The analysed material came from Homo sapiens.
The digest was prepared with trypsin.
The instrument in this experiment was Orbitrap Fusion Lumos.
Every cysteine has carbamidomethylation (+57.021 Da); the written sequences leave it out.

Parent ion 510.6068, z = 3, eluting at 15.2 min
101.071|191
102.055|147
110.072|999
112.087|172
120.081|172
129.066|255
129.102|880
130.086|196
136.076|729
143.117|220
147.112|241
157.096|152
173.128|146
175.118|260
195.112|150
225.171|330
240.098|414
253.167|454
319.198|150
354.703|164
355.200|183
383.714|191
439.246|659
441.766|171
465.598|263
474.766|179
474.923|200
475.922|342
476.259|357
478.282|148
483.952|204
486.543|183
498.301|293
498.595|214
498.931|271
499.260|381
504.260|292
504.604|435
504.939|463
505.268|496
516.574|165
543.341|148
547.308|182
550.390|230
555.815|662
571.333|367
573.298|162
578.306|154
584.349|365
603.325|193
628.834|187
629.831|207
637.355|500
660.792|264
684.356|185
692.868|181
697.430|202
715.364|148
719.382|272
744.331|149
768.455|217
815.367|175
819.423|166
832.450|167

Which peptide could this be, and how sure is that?
QQYDLNALHKATK
Confidence in the match: firm, 99%

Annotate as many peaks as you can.
a1: 101.071
Imm-H: 110.072
y1-18: 129.102
y1-17: 130.086
Imm-Y: 136.076
y1: 147.112
b2-17: 240.098
y3: 319.198
y8(2+): 441.766
y9(2+): 498.301
p-18(3+): 504.604
p-17(3+): 504.939
y10-17(2+): 547.308
y10(2+): 555.815
y5: 584.349
y11-17(2+): 628.834
y11(2+): 637.355
y12-17(2+): 692.868
y6: 697.430
b6-18: 744.331
b7-18: 815.367

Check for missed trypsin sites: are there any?
1 left uncut: after K10.

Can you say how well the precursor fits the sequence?
The expected m/z is 510.6072, making the error -0.8 ppm.

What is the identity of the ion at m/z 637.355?
The peak at m/z 637.355 is the ion y11(2+), which here means the last 11 residues (YDLNALHKATK), charge 2+.